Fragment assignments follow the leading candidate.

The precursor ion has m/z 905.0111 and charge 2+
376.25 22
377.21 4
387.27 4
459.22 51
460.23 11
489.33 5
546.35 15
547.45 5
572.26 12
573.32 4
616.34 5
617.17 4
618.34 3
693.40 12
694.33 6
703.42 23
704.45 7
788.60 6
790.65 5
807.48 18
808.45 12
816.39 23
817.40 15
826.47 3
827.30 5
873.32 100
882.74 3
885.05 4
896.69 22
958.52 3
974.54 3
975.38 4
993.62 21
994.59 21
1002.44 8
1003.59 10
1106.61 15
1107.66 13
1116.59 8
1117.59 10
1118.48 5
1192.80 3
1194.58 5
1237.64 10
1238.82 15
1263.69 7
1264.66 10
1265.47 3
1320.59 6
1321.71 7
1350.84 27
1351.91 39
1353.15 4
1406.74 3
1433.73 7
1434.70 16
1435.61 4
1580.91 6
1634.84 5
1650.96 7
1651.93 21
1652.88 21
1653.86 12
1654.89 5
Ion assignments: y1 at 376.25, y2 at 489.33, y3 at 546.35, y4 at 693.40, y5 at 807.48, y6 at 993.62, y7 at 1106.61, y8 at 1237.64, y9 at 1350.84, b3 at 459.22, b4 at 572.26, b5 at 703.42, b6 at 816.39, b7 at 1002.44, b8 at 1116.59, b9 at 1263.69, b10 at 1320.59, b11 at 1433.73, a7 at 974.54, y1 isotope at 377.21, b3 isotope at 460.23, y3 isotope at 547.45, b4 isotope at 573.32, y4 isotope at 694.33, b5 isotope at 704.45, b6 isotope at 817.40
Hits:
- (+229.16)-GGDIMLWNFGIK(+229.16), confident, 99%
Monoisotopic mass: 1808.0061 Da
Error: +0.9 ppm
Intensity explained: 45%
Protein match: DNA damage-binding protein 2 (DDB2, Q92466)
Organism: Homo sapiens
Neutral mass: 1808.008 Da

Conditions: Sample from Homo sapiens. Conditions of this sample: material: cell line lysate. The proteins were cleaved with trypsin. Which instrument and fragmentation? Orbitrap Fusion and CID. Low-resolution MS/MS; allow 0.5 m/z on fragment masses.